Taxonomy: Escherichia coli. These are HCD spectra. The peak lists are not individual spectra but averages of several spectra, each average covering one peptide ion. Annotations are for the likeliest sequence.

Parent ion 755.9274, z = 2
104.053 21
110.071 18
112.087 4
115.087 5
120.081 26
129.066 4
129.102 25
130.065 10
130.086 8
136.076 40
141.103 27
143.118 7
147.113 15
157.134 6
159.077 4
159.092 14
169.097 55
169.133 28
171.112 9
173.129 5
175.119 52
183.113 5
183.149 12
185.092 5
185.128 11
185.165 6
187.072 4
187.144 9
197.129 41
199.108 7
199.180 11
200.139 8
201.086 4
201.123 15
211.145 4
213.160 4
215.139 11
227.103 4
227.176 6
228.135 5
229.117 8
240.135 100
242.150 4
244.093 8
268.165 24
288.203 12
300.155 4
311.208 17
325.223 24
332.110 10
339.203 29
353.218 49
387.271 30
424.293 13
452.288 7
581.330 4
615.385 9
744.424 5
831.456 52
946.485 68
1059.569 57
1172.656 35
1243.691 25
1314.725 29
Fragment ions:
240.135	internal PAA
946.485	y(8)
1059.569	y(9)
169.097	internal PA
175.119	y(1)
831.456	y(7)
353.218	internal PAAL
197.129	b(2)
1172.656	y(10)
387.271	y(3)
1314.725	y(12)
339.203	b(4)
169.133	a(2)
141.103	internal PA-CO
1243.691	y(11)
268.165	b(3)
311.208	a(4)
201.123	internal ID-CO
424.293	a(5)
288.203	y(2)
199.180	internal LI-CO
185.128	internal AL
332.110	internal DSE
615.385	y(5)
229.117	internal ID
452.288	b(5)
157.134	internal AL-CO
185.165	internal VL-CO
227.176	internal LI
744.424	y(6)
213.160	internal VL
581.330	internal PAALID
112.087	immonium R-NH3
Best match: VPAALIDSEIDVLR, 0.99
Modified residues: none; Calculated monoisotopic mass: 1509.8403 Da; Share of listed intensity explained: 72%; Source protein: Trigger factor (tig, P0A850)